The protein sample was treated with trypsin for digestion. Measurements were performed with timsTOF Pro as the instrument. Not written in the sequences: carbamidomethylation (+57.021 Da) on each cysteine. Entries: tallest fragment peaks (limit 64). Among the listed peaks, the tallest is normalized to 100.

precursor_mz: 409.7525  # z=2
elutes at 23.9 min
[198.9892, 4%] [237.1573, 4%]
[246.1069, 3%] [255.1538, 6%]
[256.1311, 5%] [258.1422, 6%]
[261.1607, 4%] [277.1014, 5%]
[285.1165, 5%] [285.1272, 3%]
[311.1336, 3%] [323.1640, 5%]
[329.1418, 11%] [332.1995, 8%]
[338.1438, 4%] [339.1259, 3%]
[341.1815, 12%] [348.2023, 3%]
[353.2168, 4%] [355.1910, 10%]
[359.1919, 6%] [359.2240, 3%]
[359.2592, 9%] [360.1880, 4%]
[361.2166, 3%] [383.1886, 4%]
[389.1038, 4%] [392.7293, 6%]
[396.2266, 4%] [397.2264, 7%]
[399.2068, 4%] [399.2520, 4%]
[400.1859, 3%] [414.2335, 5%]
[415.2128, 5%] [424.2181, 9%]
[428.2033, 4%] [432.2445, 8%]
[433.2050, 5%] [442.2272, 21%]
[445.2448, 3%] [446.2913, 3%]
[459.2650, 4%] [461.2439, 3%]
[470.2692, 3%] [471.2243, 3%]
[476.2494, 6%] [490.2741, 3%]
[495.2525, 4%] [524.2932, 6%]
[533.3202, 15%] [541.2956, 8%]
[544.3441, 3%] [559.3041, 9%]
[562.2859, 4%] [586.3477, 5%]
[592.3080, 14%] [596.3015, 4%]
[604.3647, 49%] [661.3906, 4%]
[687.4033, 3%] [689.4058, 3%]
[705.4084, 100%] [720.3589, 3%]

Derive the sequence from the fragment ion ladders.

Since the precursor at m/z 409.7525 has charge 2+, its neutral mass is 817.490 Da.

Starting from water plus a proton (19.018), the y series reads from the C-terminus:
y(n) 359.2592: +340.2414 = a gap (residues unknown)
y(n) 446.2913: +87.0321 = S
y(n) 533.3202: +87.0289 = S
y(n) 604.3647: +71.0445 = A
y(n) 705.4084: +101.0437 = T
From: last y ion; to: whole peptide (MH+); difference: 113.09 = L/I

These steps get as far as LTASS<gap 340.2414>, leaving the gaps open. L is written for L/I.

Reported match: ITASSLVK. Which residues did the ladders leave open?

340.2414 = LVK (calculated 340.247)
Calculated mass 817.491 Da; observed 817.490 Da.

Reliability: high
Assigned peaks:
ion	m/z
int. ASS	246.1069
y7(2+)	353.2168
b4-H2O	355.1910
y3	359.2592
b5-H2O	442.2272
y4	446.2913
y5	533.3202
y6-H2O	586.3477
y6	604.3647
y7-H2O	687.4033
y7	705.4084